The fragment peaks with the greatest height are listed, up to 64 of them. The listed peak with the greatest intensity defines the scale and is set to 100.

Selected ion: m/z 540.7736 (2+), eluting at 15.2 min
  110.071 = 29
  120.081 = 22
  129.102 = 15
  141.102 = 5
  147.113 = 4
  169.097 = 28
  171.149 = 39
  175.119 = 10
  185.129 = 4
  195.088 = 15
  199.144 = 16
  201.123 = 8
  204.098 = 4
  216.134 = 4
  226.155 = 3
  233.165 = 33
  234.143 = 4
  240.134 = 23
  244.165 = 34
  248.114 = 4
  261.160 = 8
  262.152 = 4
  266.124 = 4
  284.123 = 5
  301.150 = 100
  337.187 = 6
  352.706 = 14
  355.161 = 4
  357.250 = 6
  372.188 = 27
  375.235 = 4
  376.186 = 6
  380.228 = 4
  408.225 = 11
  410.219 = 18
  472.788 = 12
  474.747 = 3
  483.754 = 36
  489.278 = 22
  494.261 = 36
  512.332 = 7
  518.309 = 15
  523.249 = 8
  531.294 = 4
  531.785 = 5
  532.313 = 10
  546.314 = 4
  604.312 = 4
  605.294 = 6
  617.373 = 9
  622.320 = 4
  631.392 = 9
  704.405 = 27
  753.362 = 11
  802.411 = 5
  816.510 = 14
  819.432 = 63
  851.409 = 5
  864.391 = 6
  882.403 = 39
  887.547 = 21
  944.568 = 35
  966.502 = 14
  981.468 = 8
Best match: VVEMQPYSK
P(correct): 99%
Modifications: none
Formula: C48H77N11O15S
Calculated monoisotopic mass: 1079.5321 Da
Precursor mass error: +0.5 ppm
Share of listed intensity explained: 20%
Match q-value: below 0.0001
Organism: Akkermansia muciniphila
Observed mass: 1079.533 Da
Peak assignments:
| m/z | ion |
|---|---|
| 129.102 | y1-H2O |
| 147.113 | y1 |
| 171.149 | a2 |
| 199.144 | b2 |
| 216.134 | y2-H2O |
| 234.143 | y2 |
| 494.261 | y4 |
| 604.312 | y5-H2O |
| 605.294 | y5-NH3 |
| 622.320 | y5 |
| 753.362 | y6 |
| 864.391 | y7-H2O |
| 882.403 | y7 |
| 981.468 | y8 |
Likely interfering peptide: LFDSKNLSR, charge 2, m/z 540.30; its peaks: y1 175.119, b2 261.160, y2 262.152, y3 375.235, b3 376.186, y4 489.278, y5 617.373, y6 704.405, y7 819.432, y8 966.502

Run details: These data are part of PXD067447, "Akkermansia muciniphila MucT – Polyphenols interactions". The biological material was derived from Akkermansia muciniphila ATCC BAA-835. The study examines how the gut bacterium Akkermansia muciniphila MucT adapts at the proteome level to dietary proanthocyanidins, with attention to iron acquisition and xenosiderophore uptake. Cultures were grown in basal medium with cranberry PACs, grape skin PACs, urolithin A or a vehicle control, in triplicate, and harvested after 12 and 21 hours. Conditions of this sample: strain: MucT (ATCC BAA-835); material: cells; medium: basal medium; treatment: vehicle control; time: 12 h. Proteins were proteolysed with trypsin. Fragmentation was carried out by HCD, with Orbitrap Exploris 480 as the instrument.